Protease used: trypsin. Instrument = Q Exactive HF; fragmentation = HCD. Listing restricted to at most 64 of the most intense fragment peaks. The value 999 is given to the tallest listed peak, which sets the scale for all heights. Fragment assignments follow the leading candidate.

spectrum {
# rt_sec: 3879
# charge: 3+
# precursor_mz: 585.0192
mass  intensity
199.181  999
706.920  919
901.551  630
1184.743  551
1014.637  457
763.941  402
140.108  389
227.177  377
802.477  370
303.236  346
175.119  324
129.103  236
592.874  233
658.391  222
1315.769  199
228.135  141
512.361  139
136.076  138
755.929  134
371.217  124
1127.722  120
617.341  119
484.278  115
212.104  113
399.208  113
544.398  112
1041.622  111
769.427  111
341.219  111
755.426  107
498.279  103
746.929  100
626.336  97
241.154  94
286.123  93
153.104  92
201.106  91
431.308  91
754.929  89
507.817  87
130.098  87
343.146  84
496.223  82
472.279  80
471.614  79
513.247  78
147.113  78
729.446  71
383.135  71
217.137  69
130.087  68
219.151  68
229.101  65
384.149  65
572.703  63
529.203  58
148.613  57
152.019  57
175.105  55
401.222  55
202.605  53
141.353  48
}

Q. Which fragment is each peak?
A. 175.12 is y1+ | 431.31 is y3+ | 544.40 is y4+ | 802.48 is y6+ | 901.55 is y7+ | 1014.64 is y8+ | 507.82 is y8++ | 1127.72 is y9+ | 1184.74 is y10+ | 592.87 is y10++ | 1315.77 is y11+ | 658.39 is y11++ | 706.92 is y12++ | 471.61 is y12+++ | 763.94 is y13++ | 227.18 is b2+ | 341.22 is b3+ | 626.34 is b6+ | 754.93 is y13-H2O++ | 755.43 is y13-NH3++ | 199.18 is a2+ | 201.11 is int. PM-CO | 212.10 is int. NP | 228.14 is int. IN | 229.10 is int. PM | 286.12 is int. PMG | 343.15 is int. NPM | 399.21 is int. PMGL | 755.93 is y13-NH3++ iso1

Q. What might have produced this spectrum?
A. IINPMGLLVEELKKR [0.99]